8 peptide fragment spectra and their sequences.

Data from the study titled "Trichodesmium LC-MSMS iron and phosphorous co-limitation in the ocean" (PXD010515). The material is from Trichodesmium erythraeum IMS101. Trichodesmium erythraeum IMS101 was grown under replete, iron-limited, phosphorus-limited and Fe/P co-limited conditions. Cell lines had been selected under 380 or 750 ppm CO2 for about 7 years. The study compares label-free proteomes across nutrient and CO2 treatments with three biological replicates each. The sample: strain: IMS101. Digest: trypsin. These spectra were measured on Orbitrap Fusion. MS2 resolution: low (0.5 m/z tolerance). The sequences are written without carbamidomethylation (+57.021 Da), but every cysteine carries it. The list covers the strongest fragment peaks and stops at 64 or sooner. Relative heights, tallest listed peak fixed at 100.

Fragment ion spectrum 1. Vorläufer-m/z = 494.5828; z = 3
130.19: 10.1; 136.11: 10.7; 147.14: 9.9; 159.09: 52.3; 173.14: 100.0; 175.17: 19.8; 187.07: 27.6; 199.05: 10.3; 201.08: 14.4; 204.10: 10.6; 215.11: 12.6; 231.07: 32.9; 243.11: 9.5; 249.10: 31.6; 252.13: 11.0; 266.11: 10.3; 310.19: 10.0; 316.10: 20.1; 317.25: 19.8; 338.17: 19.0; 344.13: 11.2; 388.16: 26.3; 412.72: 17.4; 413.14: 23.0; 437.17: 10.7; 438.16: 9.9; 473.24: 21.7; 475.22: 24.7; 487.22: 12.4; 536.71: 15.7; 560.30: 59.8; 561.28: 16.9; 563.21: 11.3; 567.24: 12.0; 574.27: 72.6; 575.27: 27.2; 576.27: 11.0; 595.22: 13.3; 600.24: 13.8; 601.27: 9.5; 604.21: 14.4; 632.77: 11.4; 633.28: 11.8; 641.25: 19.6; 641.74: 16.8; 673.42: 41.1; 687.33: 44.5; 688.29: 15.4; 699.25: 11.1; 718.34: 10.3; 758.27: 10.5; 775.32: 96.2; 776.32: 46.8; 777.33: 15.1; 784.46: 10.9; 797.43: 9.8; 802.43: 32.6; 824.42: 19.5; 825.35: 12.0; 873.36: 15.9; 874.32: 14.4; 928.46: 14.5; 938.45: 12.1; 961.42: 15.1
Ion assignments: 175.17 y(1) +R | 487.22 y(4) +SPQ | 574.27 y(5) +S | 687.33 y(6) +L | 344.13 y(6)++ | 824.42 y(7) +H | 412.72 y(7)++ | 938.45 y(8) +N | 201.08 b(2) +SL | 316.10 b(3) +D | 173.14 a(2) | 641.25 y(11)++ or b(6)-NH3 | 575.27 y(5) 13C | 688.29 y(6) 13C | 825.35 y(7) 13C
Match: SLDDLNHLSSPQR
Probability correct: 99%
Modified residues: none
Molecular formula: C61H100N20O23
Calculated mass: 1480.7270 Da

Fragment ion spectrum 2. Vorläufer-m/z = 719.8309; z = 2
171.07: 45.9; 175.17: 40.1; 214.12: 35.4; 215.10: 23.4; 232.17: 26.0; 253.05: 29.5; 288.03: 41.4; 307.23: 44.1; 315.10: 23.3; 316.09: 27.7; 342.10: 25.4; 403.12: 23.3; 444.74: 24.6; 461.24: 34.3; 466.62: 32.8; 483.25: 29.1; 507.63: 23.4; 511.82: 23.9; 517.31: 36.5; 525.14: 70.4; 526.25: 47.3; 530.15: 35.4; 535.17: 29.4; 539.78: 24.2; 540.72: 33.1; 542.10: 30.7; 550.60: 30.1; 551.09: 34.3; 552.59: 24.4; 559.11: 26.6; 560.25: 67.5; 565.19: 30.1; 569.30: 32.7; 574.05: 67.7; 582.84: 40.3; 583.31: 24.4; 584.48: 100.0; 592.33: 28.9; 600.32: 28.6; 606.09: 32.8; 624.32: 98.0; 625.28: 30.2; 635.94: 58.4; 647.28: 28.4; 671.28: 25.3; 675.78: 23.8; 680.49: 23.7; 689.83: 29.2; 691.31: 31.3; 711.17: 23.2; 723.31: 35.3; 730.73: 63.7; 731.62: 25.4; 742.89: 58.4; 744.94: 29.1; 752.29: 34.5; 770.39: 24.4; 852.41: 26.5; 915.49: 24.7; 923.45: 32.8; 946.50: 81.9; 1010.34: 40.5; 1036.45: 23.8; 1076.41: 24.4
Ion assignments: 307.23 y(2) +CK | 525.14 y(4) +M(ox)A | 624.32 y(5) +V | 723.31 y(6) +V | 852.41 y(7) +E | 923.45 y(8) +A | 1010.34 y(9) +S | 171.07 b(2) +IG | 625.28 y(5) 13C
Match: IGEESAEVVM(ox)ACK
Probability correct: 99%
Modified residues: oxidation on M10
Molecular formula: C58H99N15O23S2
Calculated mass: 1437.6480 Da

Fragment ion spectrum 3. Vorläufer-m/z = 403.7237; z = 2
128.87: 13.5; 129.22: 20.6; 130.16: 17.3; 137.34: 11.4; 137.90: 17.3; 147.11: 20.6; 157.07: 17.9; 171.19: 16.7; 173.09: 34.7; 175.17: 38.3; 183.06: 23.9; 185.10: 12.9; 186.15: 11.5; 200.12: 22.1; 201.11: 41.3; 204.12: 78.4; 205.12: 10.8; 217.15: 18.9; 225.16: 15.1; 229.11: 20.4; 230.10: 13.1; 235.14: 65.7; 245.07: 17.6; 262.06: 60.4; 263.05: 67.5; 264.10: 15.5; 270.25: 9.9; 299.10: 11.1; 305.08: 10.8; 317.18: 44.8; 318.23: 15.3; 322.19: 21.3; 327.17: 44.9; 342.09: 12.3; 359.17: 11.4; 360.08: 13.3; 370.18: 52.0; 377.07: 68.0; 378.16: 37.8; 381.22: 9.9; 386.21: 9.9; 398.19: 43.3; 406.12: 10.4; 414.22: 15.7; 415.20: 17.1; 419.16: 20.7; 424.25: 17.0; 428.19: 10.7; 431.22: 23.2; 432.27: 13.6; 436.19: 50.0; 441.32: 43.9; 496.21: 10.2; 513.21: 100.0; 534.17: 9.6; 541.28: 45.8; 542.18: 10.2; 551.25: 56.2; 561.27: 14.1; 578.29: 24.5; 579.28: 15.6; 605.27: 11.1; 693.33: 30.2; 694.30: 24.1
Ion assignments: 147.11 y(1) +K | 204.12 y(2) +G | 317.18 y(3) +I | 431.22 y(4) +N | 578.29 y(5) +F | 693.33 y(6) +D | 229.11 b(2) +ID | 414.22 y(4)-NH3 | 561.27 y(5)-NH3 | 201.11 a(2)
Match: IDFNIGK
Probability correct: 90%
Modified residues: none
Molecular formula: C37H59N9O11
Calculated mass: 805.4334 Da

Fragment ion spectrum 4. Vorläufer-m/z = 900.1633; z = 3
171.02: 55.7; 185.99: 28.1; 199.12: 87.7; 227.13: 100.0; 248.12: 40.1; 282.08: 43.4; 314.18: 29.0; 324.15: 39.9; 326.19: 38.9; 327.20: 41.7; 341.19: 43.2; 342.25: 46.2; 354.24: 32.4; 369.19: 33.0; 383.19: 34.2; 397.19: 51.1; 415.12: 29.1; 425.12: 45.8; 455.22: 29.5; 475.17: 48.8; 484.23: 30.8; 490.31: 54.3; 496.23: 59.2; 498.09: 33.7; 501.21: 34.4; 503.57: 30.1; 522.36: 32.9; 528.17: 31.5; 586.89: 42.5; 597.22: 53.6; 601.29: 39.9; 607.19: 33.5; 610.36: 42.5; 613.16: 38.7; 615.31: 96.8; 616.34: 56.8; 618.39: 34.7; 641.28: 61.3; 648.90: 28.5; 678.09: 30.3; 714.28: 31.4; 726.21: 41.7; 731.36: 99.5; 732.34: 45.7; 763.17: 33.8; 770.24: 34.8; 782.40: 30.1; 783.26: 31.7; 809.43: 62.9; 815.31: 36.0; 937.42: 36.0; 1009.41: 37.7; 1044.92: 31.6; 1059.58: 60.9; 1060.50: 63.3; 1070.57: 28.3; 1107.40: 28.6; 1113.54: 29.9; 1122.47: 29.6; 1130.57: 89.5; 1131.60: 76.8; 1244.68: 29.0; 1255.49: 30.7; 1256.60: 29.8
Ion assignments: 248.12 y(2) +TK | 490.31 y(4) +EL | 618.39 y(5) +Q | 731.36 y(6) +L | 1059.58 y(9) +SQI | 1130.57 y(10) +A | 227.13 b(2) +LI | 326.19 b(3) +V | 397.19 b(4) +A | 641.28 b(6) +DE | 1255.49 b(12) | 678.09 b(13)++ +V | 1113.54 y(10)-NH3 | 1009.41 b(10)-H2O | 1122.47 b(11)-H2O | 199.12 a(2) | 732.34 y(6) 13C | 1131.60 y(10) 13C | 1256.60 b(12) 13C
Match: LIVADEPTTSLDVTIASQILQELTK
Probability correct: 90%
Modified residues: none
Molecular formula: C119H204N28O42
Calculated mass: 2697.4688 Da

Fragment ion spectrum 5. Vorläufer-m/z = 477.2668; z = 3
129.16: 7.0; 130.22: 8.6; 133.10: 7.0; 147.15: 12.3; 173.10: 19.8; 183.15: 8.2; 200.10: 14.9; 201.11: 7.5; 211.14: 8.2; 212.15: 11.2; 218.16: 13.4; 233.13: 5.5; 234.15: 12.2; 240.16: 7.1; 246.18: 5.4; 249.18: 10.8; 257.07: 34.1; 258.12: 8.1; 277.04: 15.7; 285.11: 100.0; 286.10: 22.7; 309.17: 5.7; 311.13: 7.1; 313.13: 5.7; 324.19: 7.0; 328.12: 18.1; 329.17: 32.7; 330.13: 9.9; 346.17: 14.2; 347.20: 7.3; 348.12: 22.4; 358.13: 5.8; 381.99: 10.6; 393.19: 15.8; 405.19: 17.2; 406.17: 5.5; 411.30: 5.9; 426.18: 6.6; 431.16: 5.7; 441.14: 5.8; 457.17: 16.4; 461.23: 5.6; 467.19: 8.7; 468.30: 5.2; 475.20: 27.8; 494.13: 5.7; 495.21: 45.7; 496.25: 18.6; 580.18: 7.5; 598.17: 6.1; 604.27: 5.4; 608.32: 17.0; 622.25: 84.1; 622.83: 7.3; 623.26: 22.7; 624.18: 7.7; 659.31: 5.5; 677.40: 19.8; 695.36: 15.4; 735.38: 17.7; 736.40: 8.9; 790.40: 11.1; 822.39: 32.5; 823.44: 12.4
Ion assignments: 147.15 y(1) +K | 218.16 y(2) +A | 346.17 y(3) +Q | 475.20 y(4) +E | 622.25 y(5) +F | 735.38 y(6) +L | 822.39 y(7) +S | 285.11 b(2) +HF | 495.21 b(4) +PI | 608.32 b(5) +L | 695.36 b(6) +S | 348.12 b(6)++ | 405.19 b(7)++ +L | 129.16 y(1)-H2O | 200.10 y(2)-H2O | 328.12 y(3)-H2O | 329.17 y(3)-NH3 | 457.17 y(4)-H2O | 604.27 y(5)-H2O | 790.40 b(7)-H2O | 257.07 a(2) | 496.25 b(4) 13C | 736.40 y(6) 13C | 823.44 y(7) 13C
Match: HFPILSLFEQAK
Probability correct: 99%
Modified residues: none
Molecular formula: C69H104N16O17
Calculated mass: 1428.7765 Da

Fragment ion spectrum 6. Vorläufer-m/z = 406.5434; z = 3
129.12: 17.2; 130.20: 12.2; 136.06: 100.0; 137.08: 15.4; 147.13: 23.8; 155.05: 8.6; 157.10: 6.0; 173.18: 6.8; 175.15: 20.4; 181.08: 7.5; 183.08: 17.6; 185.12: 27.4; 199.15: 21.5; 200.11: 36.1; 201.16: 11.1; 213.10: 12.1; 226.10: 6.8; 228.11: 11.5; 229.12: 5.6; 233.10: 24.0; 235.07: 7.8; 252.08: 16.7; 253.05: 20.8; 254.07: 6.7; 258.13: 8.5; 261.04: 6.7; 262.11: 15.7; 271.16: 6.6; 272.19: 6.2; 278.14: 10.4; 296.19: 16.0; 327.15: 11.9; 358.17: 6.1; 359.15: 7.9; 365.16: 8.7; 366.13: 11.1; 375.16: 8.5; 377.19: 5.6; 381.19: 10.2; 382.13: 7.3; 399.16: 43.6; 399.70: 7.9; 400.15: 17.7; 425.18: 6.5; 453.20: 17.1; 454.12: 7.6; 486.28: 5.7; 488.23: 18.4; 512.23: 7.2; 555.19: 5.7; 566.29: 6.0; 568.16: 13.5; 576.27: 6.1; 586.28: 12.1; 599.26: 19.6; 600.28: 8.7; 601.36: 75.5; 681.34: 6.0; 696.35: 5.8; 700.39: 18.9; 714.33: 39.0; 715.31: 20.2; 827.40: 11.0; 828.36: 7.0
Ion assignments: 147.13 y(1) +K | 262.11 y(2) +D | 399.16 y(3) +H | 200.11 y(3)++ | 512.23 y(4) +L | 599.26 y(5) +S | 714.33 y(6) +D | 827.40 y(7) +I | 278.14 b(2) +YN | 129.12 y(1)-H2O | 381.19 y(3)-H2O | 696.35 y(6)-H2O | 261.04 b(2)-NH3 | 486.28 b(4)-H2O | 136.06 Y immonium | 600.28 y(5) 13C | 715.31 y(6) 13C | 828.36 y(7) 13C
Match: YNLIDSLHDK
Probability correct: 99%
Modified residues: none
Molecular formula: C54H84N14O18
Calculated mass: 1216.6088 Da

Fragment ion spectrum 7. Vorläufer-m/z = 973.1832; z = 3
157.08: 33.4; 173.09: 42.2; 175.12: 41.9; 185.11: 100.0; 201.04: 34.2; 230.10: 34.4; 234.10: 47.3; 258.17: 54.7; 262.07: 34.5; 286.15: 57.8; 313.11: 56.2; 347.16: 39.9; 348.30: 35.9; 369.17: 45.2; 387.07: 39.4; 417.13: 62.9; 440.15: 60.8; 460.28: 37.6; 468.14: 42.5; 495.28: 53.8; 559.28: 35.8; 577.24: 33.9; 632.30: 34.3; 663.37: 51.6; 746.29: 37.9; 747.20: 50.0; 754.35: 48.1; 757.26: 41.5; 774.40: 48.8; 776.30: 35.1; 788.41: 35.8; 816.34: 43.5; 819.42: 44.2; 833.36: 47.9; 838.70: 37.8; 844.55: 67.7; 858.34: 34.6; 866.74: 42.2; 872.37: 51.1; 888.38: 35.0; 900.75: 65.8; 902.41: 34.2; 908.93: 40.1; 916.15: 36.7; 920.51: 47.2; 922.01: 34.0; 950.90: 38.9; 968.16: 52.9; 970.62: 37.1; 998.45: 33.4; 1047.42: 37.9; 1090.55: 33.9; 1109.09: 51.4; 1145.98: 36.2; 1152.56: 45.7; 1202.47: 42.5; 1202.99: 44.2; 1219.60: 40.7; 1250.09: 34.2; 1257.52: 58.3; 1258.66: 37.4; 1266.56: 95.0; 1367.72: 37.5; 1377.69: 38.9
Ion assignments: 234.10 y(2) +SK | 347.16 y(3) +I | 460.28 y(4) +I | 908.93 y(16)++ | 1202.47 y(22)++ | 1266.56 y(23)++ +Q | 185.11 b(2) +LA | 286.15 b(3) +T | 387.07 b(4) +T | 157.08 a(2) | 258.17 a(3) | 888.38 y(8) or b(9)
Match: LATTQTSGQTLLREEVTEADIAEIISK
Probability correct: 90%
Modified residues: none
Molecular formula: C124H213N33O47
Calculated mass: 2916.5292 Da

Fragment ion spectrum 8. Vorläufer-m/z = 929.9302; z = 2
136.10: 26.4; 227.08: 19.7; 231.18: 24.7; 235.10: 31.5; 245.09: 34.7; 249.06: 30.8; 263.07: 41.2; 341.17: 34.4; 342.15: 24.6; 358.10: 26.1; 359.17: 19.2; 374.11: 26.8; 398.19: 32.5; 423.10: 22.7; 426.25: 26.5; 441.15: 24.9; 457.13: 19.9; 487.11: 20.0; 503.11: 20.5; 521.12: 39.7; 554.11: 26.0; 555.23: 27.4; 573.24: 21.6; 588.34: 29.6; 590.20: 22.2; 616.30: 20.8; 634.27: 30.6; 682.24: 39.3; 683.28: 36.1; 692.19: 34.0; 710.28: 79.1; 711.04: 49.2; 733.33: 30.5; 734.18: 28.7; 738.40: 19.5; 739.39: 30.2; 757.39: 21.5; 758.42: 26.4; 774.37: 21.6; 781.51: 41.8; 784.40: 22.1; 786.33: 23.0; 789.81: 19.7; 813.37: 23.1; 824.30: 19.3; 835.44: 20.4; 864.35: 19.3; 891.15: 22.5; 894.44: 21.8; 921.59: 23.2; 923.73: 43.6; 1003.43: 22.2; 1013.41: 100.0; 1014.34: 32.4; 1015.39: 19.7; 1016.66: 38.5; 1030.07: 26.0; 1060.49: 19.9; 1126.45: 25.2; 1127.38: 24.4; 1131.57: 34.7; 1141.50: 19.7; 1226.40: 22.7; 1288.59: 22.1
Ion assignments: 441.15 y(4) | 1013.41 y(9) | 1126.45 y(10) +I | 521.12 b(4) | 634.27 b(5) +I | 733.33 b(6) +V | 423.10 y(4)-H2O | 374.11 b(3)-H2O | 503.11 b(4)-H2O | 616.30 b(5)-H2O | 249.06 a(2) | 1014.34 y(9) 13C
Match: EFDEIVIPENMTHPST
Probability correct: 90%
Modified residues: none
Molecular formula: C81H123N19O29S
Calculated mass: 1857.8455 Da